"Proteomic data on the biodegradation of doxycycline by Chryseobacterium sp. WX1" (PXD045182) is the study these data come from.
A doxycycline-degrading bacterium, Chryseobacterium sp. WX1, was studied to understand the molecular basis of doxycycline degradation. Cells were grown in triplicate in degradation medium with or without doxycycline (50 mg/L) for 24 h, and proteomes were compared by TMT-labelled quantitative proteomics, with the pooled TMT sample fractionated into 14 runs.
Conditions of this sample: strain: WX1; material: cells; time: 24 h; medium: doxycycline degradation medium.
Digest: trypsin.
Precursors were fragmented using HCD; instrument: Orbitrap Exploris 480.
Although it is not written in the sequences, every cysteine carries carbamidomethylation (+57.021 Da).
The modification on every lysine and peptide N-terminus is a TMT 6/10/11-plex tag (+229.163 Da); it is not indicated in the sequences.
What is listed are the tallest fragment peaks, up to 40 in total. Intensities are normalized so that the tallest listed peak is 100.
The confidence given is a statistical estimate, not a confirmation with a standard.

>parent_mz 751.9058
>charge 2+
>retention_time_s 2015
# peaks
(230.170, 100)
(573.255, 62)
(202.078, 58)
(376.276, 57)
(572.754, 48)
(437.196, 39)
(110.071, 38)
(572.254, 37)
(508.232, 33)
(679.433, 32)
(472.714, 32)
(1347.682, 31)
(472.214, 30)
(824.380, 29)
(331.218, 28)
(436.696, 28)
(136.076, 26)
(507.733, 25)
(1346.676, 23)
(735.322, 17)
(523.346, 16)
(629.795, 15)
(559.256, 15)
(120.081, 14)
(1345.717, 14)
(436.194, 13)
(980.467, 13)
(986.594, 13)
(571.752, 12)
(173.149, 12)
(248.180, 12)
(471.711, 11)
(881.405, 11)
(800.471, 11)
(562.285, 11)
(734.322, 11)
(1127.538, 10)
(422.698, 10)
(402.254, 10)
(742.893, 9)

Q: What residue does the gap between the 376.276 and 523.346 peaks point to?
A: Spacing 147.070 -> phenylalanine (F), residue mass 147.068.

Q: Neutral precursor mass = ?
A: In daltons, 1501.797, from (m/z − 1.00728) × 2.

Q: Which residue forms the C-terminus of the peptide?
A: Lysine, written K.

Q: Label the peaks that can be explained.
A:
376.276: y1
523.346: y2
679.433: y4
331.218: b1
402.254: b2
562.285: b3
824.380: b5
881.405: b6
980.467: b7
1127.538: b8
120.081: F immonium
230.170: tag ion

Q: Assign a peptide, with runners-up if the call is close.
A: TACFDGVFK
Confidence: near certain, 99%
Not ruled out: n/a

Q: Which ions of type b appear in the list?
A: b1, b2, b3, b5, b6, b7 and b8.

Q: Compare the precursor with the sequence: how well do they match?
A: theoretical_mz=751.9075; error=-2.3 ppm.